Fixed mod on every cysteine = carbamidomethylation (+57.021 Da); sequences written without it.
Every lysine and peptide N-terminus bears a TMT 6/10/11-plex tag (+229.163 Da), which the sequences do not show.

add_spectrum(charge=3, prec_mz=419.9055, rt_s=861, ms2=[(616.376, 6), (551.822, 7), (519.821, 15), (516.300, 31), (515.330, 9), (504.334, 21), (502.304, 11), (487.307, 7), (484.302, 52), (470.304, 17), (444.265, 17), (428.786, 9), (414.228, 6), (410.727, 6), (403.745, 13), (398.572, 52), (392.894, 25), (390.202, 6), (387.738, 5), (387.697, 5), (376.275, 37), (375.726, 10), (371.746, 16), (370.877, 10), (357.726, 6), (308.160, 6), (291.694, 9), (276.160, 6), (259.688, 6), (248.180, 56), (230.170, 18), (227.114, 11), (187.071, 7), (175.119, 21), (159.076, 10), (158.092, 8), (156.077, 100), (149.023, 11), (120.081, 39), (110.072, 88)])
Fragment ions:
110.072	immonium H
230.170	whole tag
376.275	y1
398.572	parent-CH4SO 3+
414.228	parent-NH3 3+
444.265	b2
Possible peptides:
1. VDPM[+15.9949]GHK, 85%
2. another sequence or form, 15%
Modified residues: oxidation on M4
Explained intensity: 27%
Bonds covered: 2 of 6
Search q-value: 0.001
Protein: Phosphoribosylformylglycinamidine synthase subunit PurL (purL, A0ABX6NF98)
Organism: Oceanidesulfovibrio marinus
Precursor neutral mass: 1256.695 Da

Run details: Source species: Oceanidesulfovibrio marinus. Conditions of this sample: run type: fraction series; strain: CS1; material: cells. Digestion protease: trypsin. Run on Q Exactive Plus, fragmented with HCD.